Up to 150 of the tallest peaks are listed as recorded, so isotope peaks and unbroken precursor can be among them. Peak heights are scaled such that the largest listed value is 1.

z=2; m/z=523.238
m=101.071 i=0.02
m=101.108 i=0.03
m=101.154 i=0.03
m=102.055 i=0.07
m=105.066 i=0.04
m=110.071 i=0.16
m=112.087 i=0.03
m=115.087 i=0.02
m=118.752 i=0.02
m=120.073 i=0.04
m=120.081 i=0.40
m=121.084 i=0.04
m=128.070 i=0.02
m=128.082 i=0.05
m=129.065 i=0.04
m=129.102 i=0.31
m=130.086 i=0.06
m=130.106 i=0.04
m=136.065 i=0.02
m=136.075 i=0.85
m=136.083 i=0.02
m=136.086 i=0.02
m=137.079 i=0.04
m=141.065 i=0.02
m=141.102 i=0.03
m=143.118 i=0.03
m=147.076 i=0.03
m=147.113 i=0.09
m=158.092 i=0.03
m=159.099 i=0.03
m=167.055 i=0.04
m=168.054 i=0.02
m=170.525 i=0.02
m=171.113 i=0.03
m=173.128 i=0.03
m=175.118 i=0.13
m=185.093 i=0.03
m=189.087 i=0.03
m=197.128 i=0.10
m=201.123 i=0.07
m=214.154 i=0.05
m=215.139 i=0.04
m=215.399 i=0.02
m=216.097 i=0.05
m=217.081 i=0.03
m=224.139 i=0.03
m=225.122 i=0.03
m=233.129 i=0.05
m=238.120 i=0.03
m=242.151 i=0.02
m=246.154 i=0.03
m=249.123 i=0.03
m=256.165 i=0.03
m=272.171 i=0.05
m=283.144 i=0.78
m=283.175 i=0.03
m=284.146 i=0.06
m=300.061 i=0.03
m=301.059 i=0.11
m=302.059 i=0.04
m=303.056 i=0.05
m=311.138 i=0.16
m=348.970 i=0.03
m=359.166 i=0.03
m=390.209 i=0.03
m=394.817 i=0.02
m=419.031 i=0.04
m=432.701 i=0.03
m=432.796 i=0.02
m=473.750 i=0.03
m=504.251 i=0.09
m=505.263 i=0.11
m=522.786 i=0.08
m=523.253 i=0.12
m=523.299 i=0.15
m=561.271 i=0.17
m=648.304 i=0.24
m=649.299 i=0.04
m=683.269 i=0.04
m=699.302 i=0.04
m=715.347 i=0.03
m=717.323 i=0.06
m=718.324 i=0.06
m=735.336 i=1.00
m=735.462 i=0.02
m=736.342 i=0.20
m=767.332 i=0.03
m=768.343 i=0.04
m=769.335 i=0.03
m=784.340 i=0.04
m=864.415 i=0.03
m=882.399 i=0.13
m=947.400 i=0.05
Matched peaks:
175.118  y1
390.209  y4
504.251  y6
561.271  y7
648.304  y8
735.336  y9
882.399  y10
311.138  b2
158.092  y1-NH3
717.323  y9-H2O
359.166  y9-H2O^2+
432.701  y10-H2O^2+
283.144  a2
101.071  int. GA-CO
129.065  int. GA
216.097  int. AGS
112.087  imm. R-NH3
120.081  imm. F
136.075  imm. Y
121.084  imm. F 13C
137.079  imm. Y 13C
284.146  a2 13C
736.342  y9 13C
Putative IDs:
1. YFSSGGGAGSR: 0.99
Modified residues: none; Chemical formula: C44H64N14O16; Monoisotopic mass: 1044.4625 Da; Intensity explained: 58%; Backbone bonds with an ion: 7 of 10; Observed mass: 1044.461 Da

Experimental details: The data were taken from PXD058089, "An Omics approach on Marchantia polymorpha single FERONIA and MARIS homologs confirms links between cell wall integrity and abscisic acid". Organism of origin: Marchantia polymorpha. Experimental condition: run type: fraction series; material: thallus with rhizoids; pooled conditions: Tak-1, Tak-2, Mpfer-1, Mpmri-1; extract: strong cation exchange fractionation; fraction: SCX fraction 8. Proteins were subjected to digestion with trypsin. How were the spectra acquired? On Q Exactive Plus, using HCD.